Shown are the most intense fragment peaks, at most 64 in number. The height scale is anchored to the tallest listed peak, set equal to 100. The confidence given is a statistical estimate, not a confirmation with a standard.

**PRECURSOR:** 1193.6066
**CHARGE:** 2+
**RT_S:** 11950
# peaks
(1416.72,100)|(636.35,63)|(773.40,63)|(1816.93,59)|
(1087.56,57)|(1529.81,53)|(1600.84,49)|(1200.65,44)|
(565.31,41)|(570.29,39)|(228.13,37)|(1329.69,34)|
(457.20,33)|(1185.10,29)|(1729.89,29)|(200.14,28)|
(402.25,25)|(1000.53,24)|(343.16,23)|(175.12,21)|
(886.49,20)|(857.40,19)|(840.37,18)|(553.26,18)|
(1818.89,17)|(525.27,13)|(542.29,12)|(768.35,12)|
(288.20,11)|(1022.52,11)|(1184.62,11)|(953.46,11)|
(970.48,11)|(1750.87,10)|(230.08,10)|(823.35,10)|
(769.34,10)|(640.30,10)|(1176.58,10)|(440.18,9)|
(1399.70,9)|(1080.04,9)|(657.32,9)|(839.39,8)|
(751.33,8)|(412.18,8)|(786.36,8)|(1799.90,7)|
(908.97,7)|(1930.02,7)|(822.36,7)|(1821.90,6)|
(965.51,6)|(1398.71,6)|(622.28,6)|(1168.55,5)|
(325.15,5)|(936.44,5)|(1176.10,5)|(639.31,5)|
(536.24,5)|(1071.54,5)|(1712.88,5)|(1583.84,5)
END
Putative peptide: NLDNLSQ[Deamidated]ALSELSNLHAYNLR - 99%
Precursor mass error: +2.6 ppm
Bond coverage: 19 of 20
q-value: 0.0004
Organism: Taeniopygia guttata
Observed mass: 2385.199 Da
Peak labels:
- y1+, 175.12
- a2+, 200.14
- b2+, 228.13
- internal-DN, 230.08
- y2+, 288.20
- b3-H2O+, 325.15
- b3+, 343.16
- y3+, 402.25
- b4-NH3+, 440.18
- b4+, 457.20
- a5+, 542.29
- b5-NH3+, 553.26
- y4+, 565.31
- b5+, 570.29
- y5+, 636.35
- b6-H2O+, 639.31
- b6-NH3+, 640.30
- b6+, 657.32
- b7-H2O+, 768.35
- b7-NH3+, 769.34
- y6+, 773.40
- b7+, 786.36
- b8-H2O+, 839.39
- b8-NH3+, 840.37
- b8+, 857.40
- y7+, 886.49
- y16++, 908.97
- b9-NH3+, 953.46
- y17++, 965.51
- b9+, 970.48
- y8+, 1000.53
- y18++, 1022.52
- y19-NH3++, 1071.54
- y19++, 1080.04
- y9+, 1087.56
- b11-H2O+, 1168.55
- parent-NH3++, 1185.10
- y10+, 1200.65
- y11+, 1329.69
- y12-H2O+, 1398.71
- y12-NH3+, 1399.70
- y12+, 1416.72
- y13+, 1529.81
- y14+, 1600.84
- y15+, 1729.89
- b16+, 1750.87
- y16-NH3+, 1799.90
- y16+, 1816.93
- b17+, 1821.90
- y17+, 1930.02

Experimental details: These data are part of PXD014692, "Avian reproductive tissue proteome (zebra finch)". Sample source (organism): Taeniopygia guttata. The sample: run type: fraction series; extract: RIPA buffer protein extract, SDS-PAGE in-gel tryptic digest. Enzyme used for proteolysis: trypsin. Instrument and fragmentation method: Q Exactive, HCD.